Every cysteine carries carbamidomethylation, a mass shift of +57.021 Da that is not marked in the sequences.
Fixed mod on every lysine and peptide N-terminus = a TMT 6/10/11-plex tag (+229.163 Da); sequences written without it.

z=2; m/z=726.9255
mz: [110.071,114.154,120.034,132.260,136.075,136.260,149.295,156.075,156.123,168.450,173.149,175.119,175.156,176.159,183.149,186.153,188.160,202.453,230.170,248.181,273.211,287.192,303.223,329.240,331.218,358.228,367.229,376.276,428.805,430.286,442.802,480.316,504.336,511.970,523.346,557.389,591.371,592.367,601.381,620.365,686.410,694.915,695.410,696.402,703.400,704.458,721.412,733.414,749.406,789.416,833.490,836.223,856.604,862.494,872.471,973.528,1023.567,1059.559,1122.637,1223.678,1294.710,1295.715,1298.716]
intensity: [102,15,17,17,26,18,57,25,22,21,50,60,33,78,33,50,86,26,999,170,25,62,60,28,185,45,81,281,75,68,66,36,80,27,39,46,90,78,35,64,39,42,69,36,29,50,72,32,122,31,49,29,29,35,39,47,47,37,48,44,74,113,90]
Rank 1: TVW(+3.99)EISQK [90%]
Modifications: oxidation to kynurenine on W3; Molecular formula: C60[13C]8H111N13[15N]2O19; Theoretical neutral mass: 1451.8390 Da; Error: -1.7 ppm; Matched intensity: 52%; Cleavages seen: 7 of 7; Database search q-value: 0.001; Order not shown by the fragments: none
Interpreted peaks: 230.170 is intact tag; 303.223 is a1; 331.218 is b1; 376.276 is y1; 430.286 is b2; 504.336 is y2; 591.371 is y3; 592.367 is a3; 620.365 is b3; 704.458 is y4; 721.412 is a4; 749.406 is b4; 833.490 is y5; 862.494 is b5; 1023.567 is y6; 1059.559 is b7-H2O; 1122.637 is y7

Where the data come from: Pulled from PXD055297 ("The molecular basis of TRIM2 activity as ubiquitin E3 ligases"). The study's record names Homo sapiens and Mus musculus. Conditions of this sample: method: TMT isobaric labelling, high pH reversed-phase fractionation, nanoLC-MS/MS DDA; fraction: fraction 3. Protease: trypsin. The spectra were recorded with HCD fragmentation.